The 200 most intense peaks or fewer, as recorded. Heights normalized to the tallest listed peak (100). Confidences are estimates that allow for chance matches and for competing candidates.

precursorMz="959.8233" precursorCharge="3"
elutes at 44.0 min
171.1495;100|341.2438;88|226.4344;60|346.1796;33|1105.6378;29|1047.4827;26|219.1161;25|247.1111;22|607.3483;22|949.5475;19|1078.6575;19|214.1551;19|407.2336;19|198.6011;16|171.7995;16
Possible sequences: {"M[Oxidation]VVASDKDGQPVTAEDLGVTGALTVLM[Oxidation]K": "probable, 90%"}
PTMs: oxidation on M1 and oxidation on M27; Matched intensity: 38%; Bond coverage: 7 of 27; From protein: Monofunctional C1-tetrahydrofolate synthase, mitochondrial (Mthfd1l, Q3V3R1); Residues: 631-658; Species: Mus musculus; Precursor neutral mass: 2876.448 Da
Interpreted peaks: [(346.1796, "b3"), (1105.6378, "y11"), (1047.4827, "b10"), (219.1161, "a2"), (247.1111, "b2"), (607.3483, "y5"), (949.5475, "y9"), (407.2336, "y3")]

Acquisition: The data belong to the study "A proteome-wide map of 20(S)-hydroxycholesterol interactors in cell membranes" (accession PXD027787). The biological material was derived from Mus musculus. Biotinylated probe pulldowns from NIH3T3 cell lysates; on-bead reduction, alkylation and trypsin digestion; C18 stage-tip desalting; TMT6/TMT10 labelling or label-free; Orbitrap Eclipse with real-time search and Q Exactive HF. The sample: strain: NIH3T3; material: cell lysate; extract: biotinylated 20(S)-hydroxycholesterol probe pulldown. Protease for the digest: trypsin. Ions fragmented via HCD.